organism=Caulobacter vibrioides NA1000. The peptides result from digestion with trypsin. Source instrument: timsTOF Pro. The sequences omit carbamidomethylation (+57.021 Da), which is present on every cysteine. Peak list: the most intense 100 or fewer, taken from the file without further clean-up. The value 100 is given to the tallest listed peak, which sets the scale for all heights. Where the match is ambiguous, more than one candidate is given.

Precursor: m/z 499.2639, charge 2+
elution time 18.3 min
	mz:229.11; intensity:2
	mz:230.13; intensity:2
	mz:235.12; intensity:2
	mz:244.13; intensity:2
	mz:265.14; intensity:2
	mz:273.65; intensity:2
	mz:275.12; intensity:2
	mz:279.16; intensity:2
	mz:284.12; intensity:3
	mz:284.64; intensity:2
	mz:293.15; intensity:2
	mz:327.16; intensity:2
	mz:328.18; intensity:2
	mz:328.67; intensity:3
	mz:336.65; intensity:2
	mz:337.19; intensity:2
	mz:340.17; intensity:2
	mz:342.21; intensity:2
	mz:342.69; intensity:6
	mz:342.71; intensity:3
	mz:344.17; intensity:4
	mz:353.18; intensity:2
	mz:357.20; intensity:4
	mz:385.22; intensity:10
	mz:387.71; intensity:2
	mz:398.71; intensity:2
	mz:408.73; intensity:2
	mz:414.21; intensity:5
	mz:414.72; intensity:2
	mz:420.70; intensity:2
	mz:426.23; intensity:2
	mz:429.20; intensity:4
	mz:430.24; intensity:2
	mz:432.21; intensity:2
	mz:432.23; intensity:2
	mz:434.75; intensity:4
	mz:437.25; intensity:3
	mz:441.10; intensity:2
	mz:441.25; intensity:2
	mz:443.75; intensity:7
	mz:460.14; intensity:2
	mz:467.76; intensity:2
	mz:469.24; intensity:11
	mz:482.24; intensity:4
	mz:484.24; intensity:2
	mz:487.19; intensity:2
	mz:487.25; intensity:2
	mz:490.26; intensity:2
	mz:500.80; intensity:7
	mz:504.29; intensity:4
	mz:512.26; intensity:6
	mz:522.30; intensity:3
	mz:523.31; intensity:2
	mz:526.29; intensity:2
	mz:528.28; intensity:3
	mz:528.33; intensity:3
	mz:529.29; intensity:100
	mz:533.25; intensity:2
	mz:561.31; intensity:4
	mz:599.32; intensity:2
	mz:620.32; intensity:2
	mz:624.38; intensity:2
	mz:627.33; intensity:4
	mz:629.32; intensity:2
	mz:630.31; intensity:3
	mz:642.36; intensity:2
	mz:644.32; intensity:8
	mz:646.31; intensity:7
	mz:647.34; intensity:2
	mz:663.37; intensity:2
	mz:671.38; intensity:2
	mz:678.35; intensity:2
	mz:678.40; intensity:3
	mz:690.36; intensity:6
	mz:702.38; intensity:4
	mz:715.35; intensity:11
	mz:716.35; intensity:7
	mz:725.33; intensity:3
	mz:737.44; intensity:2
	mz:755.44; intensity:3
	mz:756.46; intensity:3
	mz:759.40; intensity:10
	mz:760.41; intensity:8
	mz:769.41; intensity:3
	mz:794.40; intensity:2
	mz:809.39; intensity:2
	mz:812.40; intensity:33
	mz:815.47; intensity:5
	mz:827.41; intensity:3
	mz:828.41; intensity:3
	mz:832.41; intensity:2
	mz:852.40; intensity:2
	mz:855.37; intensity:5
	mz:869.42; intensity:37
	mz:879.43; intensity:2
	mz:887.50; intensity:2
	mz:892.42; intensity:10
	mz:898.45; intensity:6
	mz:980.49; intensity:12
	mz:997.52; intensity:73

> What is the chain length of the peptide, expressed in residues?
Its length is 9 residues.

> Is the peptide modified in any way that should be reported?
No, none to report.

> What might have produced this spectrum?
1. KGPADPAWR	0.99

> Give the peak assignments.
432.23 y3 +AWR; 529.29 y4 +P; 265.14 y4^2+; 644.32 y5 +D; 715.35 y6 +A; 812.40 y7 +P; 869.42 y8 +G; 469.24 b5; 344.17 y2-NH3; 512.26 y4-NH3; 794.40 y7-H2O; 852.40 y8-NH3; 490.26 precursor-H2O^2+; 997.52 precursor; 284.12 internal PAD; 716.35 y6 13C
Likely co-fragmented peptide: TAHEWTVR, charge 2, m/z 500.25; its peaks: 561.31 y4; 690.36 y5; 827.41 y6; 898.45 y7